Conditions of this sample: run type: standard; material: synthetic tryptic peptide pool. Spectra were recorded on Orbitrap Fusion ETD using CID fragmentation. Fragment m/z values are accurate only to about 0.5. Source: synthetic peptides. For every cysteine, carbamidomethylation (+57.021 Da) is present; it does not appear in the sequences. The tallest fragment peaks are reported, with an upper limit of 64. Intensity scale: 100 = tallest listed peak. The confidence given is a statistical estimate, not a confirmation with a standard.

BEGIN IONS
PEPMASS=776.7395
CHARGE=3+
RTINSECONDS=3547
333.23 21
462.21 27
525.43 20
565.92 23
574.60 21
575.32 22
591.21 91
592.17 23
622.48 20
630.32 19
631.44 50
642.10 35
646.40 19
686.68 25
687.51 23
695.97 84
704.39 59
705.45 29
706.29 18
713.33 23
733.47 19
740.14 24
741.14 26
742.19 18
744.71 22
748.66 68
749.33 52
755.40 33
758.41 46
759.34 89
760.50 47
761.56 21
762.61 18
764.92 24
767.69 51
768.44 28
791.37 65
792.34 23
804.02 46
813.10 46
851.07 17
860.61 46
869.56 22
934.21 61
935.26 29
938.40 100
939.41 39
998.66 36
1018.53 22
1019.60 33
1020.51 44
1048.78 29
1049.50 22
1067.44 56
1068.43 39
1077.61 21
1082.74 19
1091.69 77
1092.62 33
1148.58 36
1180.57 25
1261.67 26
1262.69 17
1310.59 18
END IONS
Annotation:
| m/z | ion |
|---|---|
| 333.23 | y2+ +WK |
| 462.21 | y3+ +E |
| 591.21 | y4+ +E |
| 704.39 | y5+ +L |
| 791.37 | y6+ +S |
| 938.40 | y7+ +F |
| 1067.44 | y8+ +E |
| 1180.57 | y9+ +I |
| 733.47 | y12++ +DVA |
| 1048.78 | y17++ |
| 1077.61 | b9+ |
| 1148.58 | b10+ +A |
| 1261.67 | b11+ +I |
| 631.44 | b11++ |
| 695.97 | b12++ +E |
| 813.10 | b14++ +FS |
| 869.56 | b15++ +L |
| 934.21 | b16++ +E |
| 998.66 | b17++ +E |
| 1091.69 | b18++ +W |
| 1049.50 | y8-H2O+ |
| 565.92 | b10-H2O++ |
| 622.48 | b11-H2O++ |
| 804.02 | b14-H2O++ |
| 860.61 | b15-H2O++ |
| 1082.74 | b18-H2O++ |
| 592.17 | y4+ M+1 |
| 705.45 | y5+ M+1 |
| 792.34 | y6+ M+1 |
| 939.41 | y7+ M+1 |
| 1068.43 | y8+ M+1 |
| 1262.69 | b11+ M+1 |
Assignment: MTLLTFRDVAIEFSLEEWK
Match probability: 0.99
Calculated mass: 2327.1872 Da | Explained intensity: 57% | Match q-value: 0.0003 | Neutral mass: 2327.197 Da